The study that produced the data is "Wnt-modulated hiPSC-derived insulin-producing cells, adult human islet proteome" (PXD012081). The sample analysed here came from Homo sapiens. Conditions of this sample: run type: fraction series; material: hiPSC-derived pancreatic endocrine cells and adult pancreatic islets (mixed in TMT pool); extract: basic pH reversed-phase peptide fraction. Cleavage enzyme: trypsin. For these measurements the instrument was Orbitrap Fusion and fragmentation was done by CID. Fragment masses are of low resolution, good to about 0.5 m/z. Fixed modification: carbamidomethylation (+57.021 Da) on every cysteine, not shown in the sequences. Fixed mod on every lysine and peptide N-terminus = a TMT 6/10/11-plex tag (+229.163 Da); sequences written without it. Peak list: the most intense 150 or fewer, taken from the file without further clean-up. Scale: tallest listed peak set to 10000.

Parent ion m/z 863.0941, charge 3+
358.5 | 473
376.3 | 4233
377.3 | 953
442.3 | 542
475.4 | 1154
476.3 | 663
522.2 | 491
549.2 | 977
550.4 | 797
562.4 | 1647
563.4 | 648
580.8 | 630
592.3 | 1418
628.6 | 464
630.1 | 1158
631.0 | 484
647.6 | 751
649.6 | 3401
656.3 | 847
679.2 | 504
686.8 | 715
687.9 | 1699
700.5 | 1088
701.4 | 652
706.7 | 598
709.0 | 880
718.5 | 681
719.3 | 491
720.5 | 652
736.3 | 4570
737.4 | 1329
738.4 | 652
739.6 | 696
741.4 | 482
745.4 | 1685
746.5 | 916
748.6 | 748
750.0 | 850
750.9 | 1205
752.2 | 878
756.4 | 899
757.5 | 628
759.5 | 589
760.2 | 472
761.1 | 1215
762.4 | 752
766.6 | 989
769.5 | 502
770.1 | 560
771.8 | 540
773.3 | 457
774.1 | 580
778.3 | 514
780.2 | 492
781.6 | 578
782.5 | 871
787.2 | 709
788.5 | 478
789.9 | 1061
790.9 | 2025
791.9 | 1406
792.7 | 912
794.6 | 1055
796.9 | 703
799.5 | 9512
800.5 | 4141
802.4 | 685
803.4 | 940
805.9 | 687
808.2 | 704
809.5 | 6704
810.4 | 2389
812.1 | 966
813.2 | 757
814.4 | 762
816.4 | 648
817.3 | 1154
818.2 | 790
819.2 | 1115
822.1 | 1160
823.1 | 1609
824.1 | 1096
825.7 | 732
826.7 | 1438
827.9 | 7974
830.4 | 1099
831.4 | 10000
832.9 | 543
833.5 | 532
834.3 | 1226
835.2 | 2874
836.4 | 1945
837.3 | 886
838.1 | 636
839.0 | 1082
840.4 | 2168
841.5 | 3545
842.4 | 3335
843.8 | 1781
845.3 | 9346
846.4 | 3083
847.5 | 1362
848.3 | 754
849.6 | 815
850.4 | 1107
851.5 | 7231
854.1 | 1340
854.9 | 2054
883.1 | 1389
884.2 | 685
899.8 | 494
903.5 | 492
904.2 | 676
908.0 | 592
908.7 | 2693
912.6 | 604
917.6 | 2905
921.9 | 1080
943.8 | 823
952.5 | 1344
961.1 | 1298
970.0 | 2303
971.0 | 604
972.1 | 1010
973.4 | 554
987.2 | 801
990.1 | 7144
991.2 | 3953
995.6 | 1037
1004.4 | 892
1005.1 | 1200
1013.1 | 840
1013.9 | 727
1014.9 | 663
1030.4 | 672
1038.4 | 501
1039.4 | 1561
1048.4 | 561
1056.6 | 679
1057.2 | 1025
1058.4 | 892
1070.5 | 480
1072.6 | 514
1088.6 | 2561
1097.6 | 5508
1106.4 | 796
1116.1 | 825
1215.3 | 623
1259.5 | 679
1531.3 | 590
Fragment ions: 376.3 = y1 +K, 475.4 = y2 +V, 562.4 = y3 +S, 649.6 = y4 +S, 736.3 = y5 +S, 630.1 = y10^2, 750.9 = y12^2 +QN, 799.5 = y13^2 +P, 921.9 = y16^2 +TGS, 745.4 = b5, 903.5 = b7 +TG, 709.0 = b12^2, 809.5 = b14^2 +NS, 970.0 = b17^2 +SFS, 1057.2 = b19^2 +SS, 952.5 = y7-H2O, 973.4 = b8-NH3, 1070.5 = b9-NH3, 917.6 = b16-H2O^2, 961.1 = b17-H2O^2, 1097.6 = b20-H2O^2, 377.3 = y1 13C, 563.4 = y3 13C, 737.4 = y5 13C, 746.5 = b5 13C
Likeliest peptide: QSDGQTGSPQNSNSSFSSSVK
Match confidence: firm
Runners-up: none found
Elemental formula: C100[13C]8H173N29[15N]2O42
Cleavages seen: 12 of 20
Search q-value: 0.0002
Organism: Homo sapiens
Order not fixed by the main ion series: Q1-Q5, T6-G7, Q10-N11, N13-S14, S15-F16